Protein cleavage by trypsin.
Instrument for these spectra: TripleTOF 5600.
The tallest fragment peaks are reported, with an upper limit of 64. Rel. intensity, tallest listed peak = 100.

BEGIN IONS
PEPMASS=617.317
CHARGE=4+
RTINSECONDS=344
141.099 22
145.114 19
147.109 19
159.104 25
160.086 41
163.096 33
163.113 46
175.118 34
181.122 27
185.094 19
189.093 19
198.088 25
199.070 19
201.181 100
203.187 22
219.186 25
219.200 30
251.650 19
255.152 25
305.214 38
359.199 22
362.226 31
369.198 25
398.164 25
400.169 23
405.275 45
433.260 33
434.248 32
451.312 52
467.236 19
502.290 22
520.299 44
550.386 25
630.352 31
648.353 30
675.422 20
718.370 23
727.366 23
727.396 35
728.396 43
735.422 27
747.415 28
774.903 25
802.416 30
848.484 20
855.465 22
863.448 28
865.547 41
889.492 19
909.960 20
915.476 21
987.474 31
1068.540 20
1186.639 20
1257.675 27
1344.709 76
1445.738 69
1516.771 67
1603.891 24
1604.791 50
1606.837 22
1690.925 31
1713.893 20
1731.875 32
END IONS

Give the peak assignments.
y1 (175.118) | y7 (727.396) | y11 (1186.639) | y12 (1257.675) | y13 (1344.709) | y14 (1445.738) | y15 (1516.771) | y16^2 (802.416) | y17 (1731.875) | y18^2 (909.960) | b3 (520.299) | b4 (648.353) | b6 (863.448) | y17-H2O (1713.893) | b3-H2O (502.290) | b4-H2O (630.352) | b5-NH3 (718.370) | a2 (405.275) | intact tag (305.214)

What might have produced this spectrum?
[iTRAQ8plex]-GASQSQSATSATTTRPGVMAPR
Probability correct: 99%

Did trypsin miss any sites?
Missed cleavages: none.